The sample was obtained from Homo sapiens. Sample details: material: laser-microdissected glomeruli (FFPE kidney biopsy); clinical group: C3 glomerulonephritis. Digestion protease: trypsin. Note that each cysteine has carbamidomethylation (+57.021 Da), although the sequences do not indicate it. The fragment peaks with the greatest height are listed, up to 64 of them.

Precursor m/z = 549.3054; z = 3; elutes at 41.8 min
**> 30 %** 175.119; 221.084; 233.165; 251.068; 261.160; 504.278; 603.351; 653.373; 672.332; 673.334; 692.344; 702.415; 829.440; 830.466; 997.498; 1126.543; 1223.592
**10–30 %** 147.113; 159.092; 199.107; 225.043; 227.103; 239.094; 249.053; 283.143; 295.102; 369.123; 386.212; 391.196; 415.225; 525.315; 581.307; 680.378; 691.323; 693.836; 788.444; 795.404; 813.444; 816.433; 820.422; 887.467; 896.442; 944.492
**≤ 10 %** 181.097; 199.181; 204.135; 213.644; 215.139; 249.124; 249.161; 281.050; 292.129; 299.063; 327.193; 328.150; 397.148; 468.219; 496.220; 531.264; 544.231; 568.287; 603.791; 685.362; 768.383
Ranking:
- LRSPAQYQVVLSER (99%)
Intensity explained: 32%
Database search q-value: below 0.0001
Protein match: Nicotinate phosphoribosyltransferase (NAPRT, Q6XQN6)
Protein positions: 511-524
Protein's organism: Homo sapiens
Precursor neutral mass: 1644.894 Da
Order not shown by the fragments: L1-A5, S12-E13
Peak assignments:
mz,ion
175.119,y1
391.196,y3
504.278,y4
603.351,y5
702.415,y6
830.466,y7
525.315,b5
653.373,b6
327.193,b6(2+)
816.433,b7
944.492,b8
813.444,y7-NH3
788.444,a7
Looks chimeric with: IFYPETTDVYDRK [z=3] - y1 147.113, b2 261.160, y4 581.307, y5 680.378, y6 795.404, y8 997.498, y9 1126.543, y10 1223.592